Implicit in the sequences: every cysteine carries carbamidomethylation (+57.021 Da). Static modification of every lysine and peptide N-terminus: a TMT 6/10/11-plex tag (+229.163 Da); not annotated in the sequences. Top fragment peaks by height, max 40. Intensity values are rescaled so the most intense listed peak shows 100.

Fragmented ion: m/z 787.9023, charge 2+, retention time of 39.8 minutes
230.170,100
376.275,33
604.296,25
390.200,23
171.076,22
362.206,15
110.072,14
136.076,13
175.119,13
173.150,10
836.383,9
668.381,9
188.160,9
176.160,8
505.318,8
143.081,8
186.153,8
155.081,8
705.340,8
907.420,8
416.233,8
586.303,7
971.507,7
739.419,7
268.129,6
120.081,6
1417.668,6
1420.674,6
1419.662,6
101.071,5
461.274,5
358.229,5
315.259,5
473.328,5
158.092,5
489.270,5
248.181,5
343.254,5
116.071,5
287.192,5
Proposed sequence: CVDTMAYEK
Estimated confidence: 0.99
Alternatives: none close
Formula: C62[13C]8H113N13[15N]2O21S2
Precursor error: +0.9 ppm
Bond coverage: 8 of 8
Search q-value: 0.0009
Source protein: Secretoglobin family 1D member 1 (SCGB1D1, O95968)
Location: 65-73
Taxon: Homo sapiens
Order not fixed by the main ion series: none
What each peak is: y1+ +K at 376.28, y2+ +E at 505.32, y3+ +Y at 668.38, y4+ +A at 739.42, y6+ +TM at 971.51, b1+ +C at 390.20, b2+ +V at 489.27, b3+ +D at 604.30, b4+ +T at 705.34, b5+ +M at 836.38, b6+ +A at 907.42, a1+ at 362.21, a2+ at 461.27, imm. Y at 136.08, tag ion at 230.17

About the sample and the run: The material is from Homo sapiens. Experimental condition: run type: fraction series; material: corneal stroma tissue (surgical lenticule); clinical group: myopia; tmt channels: low myopia (3 pools) and high myopia (3 pools); fraction: fraction 5. Protein digestion was performed with trypsin. MS/MS on Q Exactive, fragmentation by HCD.